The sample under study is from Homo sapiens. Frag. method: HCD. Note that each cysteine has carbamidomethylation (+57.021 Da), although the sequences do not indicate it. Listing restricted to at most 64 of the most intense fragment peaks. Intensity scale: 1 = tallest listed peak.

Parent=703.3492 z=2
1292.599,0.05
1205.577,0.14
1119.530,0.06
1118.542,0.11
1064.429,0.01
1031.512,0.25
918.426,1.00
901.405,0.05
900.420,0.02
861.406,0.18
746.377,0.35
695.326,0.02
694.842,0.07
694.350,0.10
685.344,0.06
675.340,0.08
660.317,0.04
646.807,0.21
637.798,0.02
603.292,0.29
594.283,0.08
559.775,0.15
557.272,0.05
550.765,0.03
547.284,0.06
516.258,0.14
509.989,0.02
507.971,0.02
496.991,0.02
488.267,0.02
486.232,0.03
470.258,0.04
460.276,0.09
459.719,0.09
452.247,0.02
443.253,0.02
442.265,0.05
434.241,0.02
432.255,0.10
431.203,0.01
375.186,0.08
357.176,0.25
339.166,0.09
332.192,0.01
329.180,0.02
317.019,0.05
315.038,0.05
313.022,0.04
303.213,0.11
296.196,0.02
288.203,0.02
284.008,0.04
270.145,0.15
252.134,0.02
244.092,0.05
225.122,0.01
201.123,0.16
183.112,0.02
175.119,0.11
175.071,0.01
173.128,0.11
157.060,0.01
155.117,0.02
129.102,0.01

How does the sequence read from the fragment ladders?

The precursor sits at m/z 703.3492 with charge 2+, so the neutral mass is 1404.684 Da.

The y series is read from the C-terminus and starts from water plus a proton (19.018):
y1 175.119: +156.101 = R
y2 303.213: +128.094 = K
y3 432.255: +129.042 = E
y4 547.284: +115.029 = D
y5 675.340: +128.056 = Q
y6 746.377: +71.037 = A
y7 861.406: +115.029 = D
y8 918.426: +57.020 = G
y9 1031.512: +113.086 = L/I
y10 1118.542: +87.030 = S
y11 1205.577: +87.035 = S
y12 1292.599: +87.022 = S
What remains between the final y ion and the whole peptide (MH+)? 113.09 = L/I

Take a proton (1.007) as the start and read the b series from the N-terminus:
b2 201.123: +200.116 = a gap that may be L/I + S, or T + V (this step gives no order)
b4 375.186: +174.063 = possibly S + S
b5 488.267: +113.081 = L/I
b7 660.317: +172.050 = a gap that may be D + G (this step gives no order)

LSSSLGDAQDEKR matches; calculated mass 1404.684 Da. The steps do not tell L from I, so the letters chosen there are not shown by the ladders.

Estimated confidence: almost certain
Peaks accounted for: 175.119 -> y1, 303.213 -> y2, 432.255 -> y3, 547.284 -> y4, 675.340 -> y5, 746.377 -> y6, 861.406 -> y7, 431.203 -> y7(2+), 918.426 -> y8, 459.719 -> y8(2+), 1031.512 -> y9, 516.258 -> y9(2+), 1118.542 -> y10, 559.775 -> y10(2+), 1205.577 -> y11, 603.292 -> y11(2+), 1292.599 -> y12, 646.807 -> y12(2+), 201.123 -> b2, 375.186 -> b4, 488.267 -> b5, 660.317 -> b7, 900.420 -> y8-H2O, 901.405 -> y8-NH3, 550.765 -> y10-H2O(2+), 594.283 -> y11-H2O(2+), 637.798 -> y12-H2O(2+), 183.112 -> b2-H2O, 270.145 -> b3-H2O, 357.176 -> b4-H2O, 470.258 -> b5-H2O, 173.128 -> a2, 460.276 -> a5, 694.350 -> prec-H2O(2+), 694.842 -> prec-NH3(2+), 157.060 -> internal SS-H2O, 175.071 -> internal SS, 244.092 -> internal QD